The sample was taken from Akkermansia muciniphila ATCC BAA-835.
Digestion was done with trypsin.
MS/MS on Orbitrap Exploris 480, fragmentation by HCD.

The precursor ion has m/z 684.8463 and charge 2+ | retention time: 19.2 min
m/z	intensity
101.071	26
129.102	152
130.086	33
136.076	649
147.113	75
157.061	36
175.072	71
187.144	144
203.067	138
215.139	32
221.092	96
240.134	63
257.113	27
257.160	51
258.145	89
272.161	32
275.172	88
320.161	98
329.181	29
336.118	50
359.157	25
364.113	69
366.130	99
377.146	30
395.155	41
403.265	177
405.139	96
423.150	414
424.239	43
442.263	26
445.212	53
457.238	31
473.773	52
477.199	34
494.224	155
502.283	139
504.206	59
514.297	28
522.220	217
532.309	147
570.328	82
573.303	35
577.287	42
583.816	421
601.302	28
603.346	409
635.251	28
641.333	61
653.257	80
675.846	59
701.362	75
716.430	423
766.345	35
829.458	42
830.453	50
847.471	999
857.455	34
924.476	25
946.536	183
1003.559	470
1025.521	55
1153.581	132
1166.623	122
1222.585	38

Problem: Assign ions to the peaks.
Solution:
101.071,Imm-Q
129.102,y1-H2O
130.086,y1-NH3
136.076,Imm-Y
147.113,y1
175.072,a2
203.067,b2
221.092,int. YG
257.160,y2-H2O
258.145,y2-NH3
275.172,y2
320.161,int. YGV
329.181,int. AEK
336.118,int. DYG
366.130,b3
395.155,a4
403.265,y3
405.139,b4-H2O
423.150,b4
424.239,y7++
442.263,int. LAEK
445.212,int. MLAE
457.238,int. AEKQ
473.773,y8++
494.224,a5
502.283,y9++
504.206,b5-H2O
514.297,y4-H2O
522.220,b5
532.309,y4
583.816,y10++
603.346,y5
635.251,b6-H2O
641.333,y11++
653.257,b6
675.846,precursor-H2O++
716.430,y6
766.345,b7
829.458,y7-H2O
847.471,y7
946.536,y8
1003.559,y9
1166.623,y10
1222.585,b11

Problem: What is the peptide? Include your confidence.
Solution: SDYGVMLAEKQK, probability 99%
Likely interfering peptide: TIGATTLDEYRK [z=2] - b2 215.139, b3 272.161, y7 924.476, y8 1025.521, y10 1153.581